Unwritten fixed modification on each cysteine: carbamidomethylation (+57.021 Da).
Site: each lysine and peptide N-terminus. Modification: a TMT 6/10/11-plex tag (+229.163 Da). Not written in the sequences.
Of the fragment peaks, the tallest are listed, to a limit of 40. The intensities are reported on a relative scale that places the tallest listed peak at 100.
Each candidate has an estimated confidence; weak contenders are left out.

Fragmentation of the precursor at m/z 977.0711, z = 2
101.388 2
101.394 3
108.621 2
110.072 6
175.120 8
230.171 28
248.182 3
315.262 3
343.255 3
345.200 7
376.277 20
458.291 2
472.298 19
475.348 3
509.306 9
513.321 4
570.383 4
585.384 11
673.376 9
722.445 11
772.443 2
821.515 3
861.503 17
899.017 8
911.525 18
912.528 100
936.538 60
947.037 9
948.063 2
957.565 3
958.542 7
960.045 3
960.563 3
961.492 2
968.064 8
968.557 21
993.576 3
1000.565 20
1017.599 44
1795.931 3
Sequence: LELHVDGPPPRPQLR, very strong, 99%
Formula: C85[13C]4H146N25[15N]O23
Calculated monoisotopic mass: 1952.1159 Da
Share of listed intensity explained: 53%
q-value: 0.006
Protein match: Alpha-1B-glycoprotein (A1BG, P04217)
Residues: 392-406
Precursor neutral mass: 1952.128 Da
Residues whose order the peaks leave open: P8-R11, P12-L14
Peak assignments:
110.072: imm. H
175.120: y1
230.171: tag ion
315.262: a1
343.255: b1
472.298: b2
509.306: y9 2+
513.321: y4
585.384: b3
722.445: b4
821.515: b5
936.538: b6
968.064: parent-H2O 2+
968.557: parent-NH3 2+
993.576: b7
1000.565: y9-NH3
1017.599: y9

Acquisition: Source organism: Homo sapiens. Recorded for this sample: run type: fraction series; material: synovial tissue; mixed groups: rheumatoid arthritis pools and osteoarthritis pools; extract: high pH reversed-phase peptide fraction. Proteins were digested with trypsin. Spectra were acquired by HCD fragmentation; the instrument was Q Exactive.